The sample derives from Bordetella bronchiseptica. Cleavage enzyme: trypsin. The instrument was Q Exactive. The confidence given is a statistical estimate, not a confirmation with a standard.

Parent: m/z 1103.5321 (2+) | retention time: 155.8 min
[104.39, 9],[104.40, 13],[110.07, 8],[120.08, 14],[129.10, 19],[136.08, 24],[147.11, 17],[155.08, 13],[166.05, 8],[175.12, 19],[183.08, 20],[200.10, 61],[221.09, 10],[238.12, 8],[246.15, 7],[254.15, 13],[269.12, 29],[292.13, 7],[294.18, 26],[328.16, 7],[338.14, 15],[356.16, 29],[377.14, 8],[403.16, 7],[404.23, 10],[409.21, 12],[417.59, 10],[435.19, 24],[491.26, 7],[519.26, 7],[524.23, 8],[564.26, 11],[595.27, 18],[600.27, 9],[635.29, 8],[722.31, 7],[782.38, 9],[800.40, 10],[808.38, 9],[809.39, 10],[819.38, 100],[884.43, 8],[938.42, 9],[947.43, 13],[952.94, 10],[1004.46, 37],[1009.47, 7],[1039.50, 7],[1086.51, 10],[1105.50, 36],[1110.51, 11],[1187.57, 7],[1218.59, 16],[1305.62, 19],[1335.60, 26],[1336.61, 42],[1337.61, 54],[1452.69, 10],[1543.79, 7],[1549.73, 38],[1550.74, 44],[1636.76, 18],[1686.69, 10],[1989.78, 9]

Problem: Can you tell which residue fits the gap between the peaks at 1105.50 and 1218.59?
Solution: Taking the difference yields 113.09, in agreement with leucine or isoleucine (L/I), residue mass 113.08.

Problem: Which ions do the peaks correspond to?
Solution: y1 +R 175.12, y2 +A 246.15, y4 +GT 404.23, y5 +C[Carbamidomethyl] 564.26, y6 +A 635.29, y7 +S 722.31, y8 +P 819.38, y9 +Q 947.43, y10 +G 1004.46, y11 +T 1105.50, y12 +L 1218.59, y13 +S 1305.62, y14 +F 1452.69, y15 +P 1549.73, y16 +S 1636.76, y19²⁺ +PGN 952.94, internal-PGN 269.12, internal-PGNS 356.16, Imm-F 120.08, y15 M+1 1550.74

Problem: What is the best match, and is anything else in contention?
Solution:
1. ISTPGNSPFSLTGQPSAC[Carbamidomethyl]GTAR | very strong
Likely also present: AQYGVDSM[Oxidation]PETAENVADDFK, charge 2, m/z 1101.98; its peaks: y1 147.11, b2 200.10, y2 294.18, y3 409.21, y4 524.23, y5 595.27, y7 808.38, y12 1335.60